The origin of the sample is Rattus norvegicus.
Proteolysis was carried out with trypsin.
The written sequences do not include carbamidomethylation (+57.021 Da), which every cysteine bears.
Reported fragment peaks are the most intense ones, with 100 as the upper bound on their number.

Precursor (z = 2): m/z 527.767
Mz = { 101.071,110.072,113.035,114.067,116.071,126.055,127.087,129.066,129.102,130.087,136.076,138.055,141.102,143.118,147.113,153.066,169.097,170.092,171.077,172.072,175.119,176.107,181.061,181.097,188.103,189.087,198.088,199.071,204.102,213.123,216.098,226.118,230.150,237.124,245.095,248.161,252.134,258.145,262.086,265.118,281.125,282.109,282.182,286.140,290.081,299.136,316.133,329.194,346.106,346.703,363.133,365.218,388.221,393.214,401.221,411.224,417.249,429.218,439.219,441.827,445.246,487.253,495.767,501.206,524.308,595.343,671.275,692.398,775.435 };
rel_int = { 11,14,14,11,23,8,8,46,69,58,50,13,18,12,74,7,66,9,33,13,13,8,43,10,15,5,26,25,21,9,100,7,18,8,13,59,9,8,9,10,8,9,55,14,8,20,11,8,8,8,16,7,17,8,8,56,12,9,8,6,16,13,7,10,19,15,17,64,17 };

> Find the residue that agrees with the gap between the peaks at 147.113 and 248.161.
The residue matching the gap of 101.048 is threonine (T), residue mass 101.048.

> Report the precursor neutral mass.
In daltons, 1053.519, from (m/z − 1.00728) × 2.

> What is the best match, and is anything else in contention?
TNM(+15.99)PAIYTK 99%

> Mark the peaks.
129.10: y1-H2O, 130.09: y1-NH3, 136.08: Y immonium, 141.10: int. PA-CO, 147.11: y1, 169.10: int. PA, 188.10: a2, 198.09: b2-H2O, 199.07: b2-NH3, 216.10: b2, 230.15: y2-H2O, 237.12: int. YT-CO, 245.10: int. M(+15.99)P, 248.16: y2, 262.09: int. NM(+15.99), 265.12: int. YT, 282.18: int. PAI, 299.14: b3-CH4SO, 316.13: int. M(+15.99)PA, 346.11: b3-NH3, 346.70: y6^2, 363.13: b3, 393.21: y3-H2O, 411.22: y3, 429.22: int. M(+15.99)PAI, 445.25: int. PAIY, 495.77: prec-CH4SO^2, 524.31: y4, 595.34: y5, 692.40: y6, 775.44: y7-CH4SO

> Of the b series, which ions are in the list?
b2 and b3.

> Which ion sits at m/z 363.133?
The peak at m/z 363.133 is b3: the first 3 residues (TNM), charge 1+.

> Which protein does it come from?
Glandular kallikrein-7, submandibular/renal (Klk7, P36373), residues 237 to 245 (shared; other genes: 1).

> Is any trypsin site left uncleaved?
None.